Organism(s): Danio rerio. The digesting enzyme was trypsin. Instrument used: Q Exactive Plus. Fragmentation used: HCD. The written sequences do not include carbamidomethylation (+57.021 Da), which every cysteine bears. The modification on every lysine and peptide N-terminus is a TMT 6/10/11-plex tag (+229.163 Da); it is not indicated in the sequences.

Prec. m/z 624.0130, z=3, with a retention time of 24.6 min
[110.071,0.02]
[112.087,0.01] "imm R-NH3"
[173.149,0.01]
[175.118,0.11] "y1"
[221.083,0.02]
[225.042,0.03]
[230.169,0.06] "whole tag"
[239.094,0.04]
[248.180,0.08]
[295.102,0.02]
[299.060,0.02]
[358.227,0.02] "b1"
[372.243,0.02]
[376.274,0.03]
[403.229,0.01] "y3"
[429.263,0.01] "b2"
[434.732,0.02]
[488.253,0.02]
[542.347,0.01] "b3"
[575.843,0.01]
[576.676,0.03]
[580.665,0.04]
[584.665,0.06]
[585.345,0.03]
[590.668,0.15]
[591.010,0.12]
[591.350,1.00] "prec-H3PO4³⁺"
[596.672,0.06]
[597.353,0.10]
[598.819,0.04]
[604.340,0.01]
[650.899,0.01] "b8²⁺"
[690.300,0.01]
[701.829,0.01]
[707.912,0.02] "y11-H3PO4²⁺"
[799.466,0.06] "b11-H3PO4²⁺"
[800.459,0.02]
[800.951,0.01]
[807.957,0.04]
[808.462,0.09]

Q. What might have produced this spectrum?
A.
  QALTTAQKS(+79.97)IDR - 85%
  QALTT(+79.97)AQKSIDR - 5%
  QALT(+79.97)TAQKSIDR - 5%
These differ only in where the modification sits.

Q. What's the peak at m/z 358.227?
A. m/z 358.227 is due to b1, that is, the first residue (Q), charge 1+.

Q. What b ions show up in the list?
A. b1, b2, b3 and b8.

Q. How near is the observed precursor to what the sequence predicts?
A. Referenced to the computed m/z of 624.0115, the error is +2.4 ppm.